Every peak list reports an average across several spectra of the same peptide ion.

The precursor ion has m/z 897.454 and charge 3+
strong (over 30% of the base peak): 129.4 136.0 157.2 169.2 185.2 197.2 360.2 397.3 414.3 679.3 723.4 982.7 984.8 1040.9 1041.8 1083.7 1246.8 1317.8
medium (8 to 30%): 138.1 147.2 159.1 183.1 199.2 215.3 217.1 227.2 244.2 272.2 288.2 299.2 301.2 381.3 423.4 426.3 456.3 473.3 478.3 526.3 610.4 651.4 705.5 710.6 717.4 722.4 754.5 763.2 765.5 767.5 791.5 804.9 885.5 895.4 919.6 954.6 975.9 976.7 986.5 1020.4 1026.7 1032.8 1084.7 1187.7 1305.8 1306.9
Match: LANDPVLPFDYQAYTSQLQEHIK [0.99]
PTMs: none; Elemental formula: C123H184N30O38; Monoisotopic mass: 2689.3388 Da; Intensity explained: 43%; Protein match: Probable glutamate carboxypeptidase VP8 (VP8, A0A1D6L709); Species: Zea mays; Residues the ladder does not order: L1-A2, P5-V6, P8-Q12, L18-Q19, H21-I22
Fragment assignments: 136.0: imm Y, 147.2: y1, 157.2: a2, 185.2: b2, 199.2: y3^2, 299.2: b3, 397.3: y3, 414.3: b4, 526.3: y4, 610.4: b6, 705.5: b7-H2O, 723.4: b7 or y12^2, 767.5: y6, 804.9: y13^2 or b14^2, 895.4: y7, 982.7: y8, 984.8: y16^2, 1040.9: y17^2, 1083.7: y9, 1084.7: y9 iso1, 1187.7: y20-H2O^2, 1246.8: y10, 1317.8: y11

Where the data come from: The biological material was derived from Zea mays. Ion dissociation was performed by HCD. Expect fragment mass errors of up to 0.5 m/z.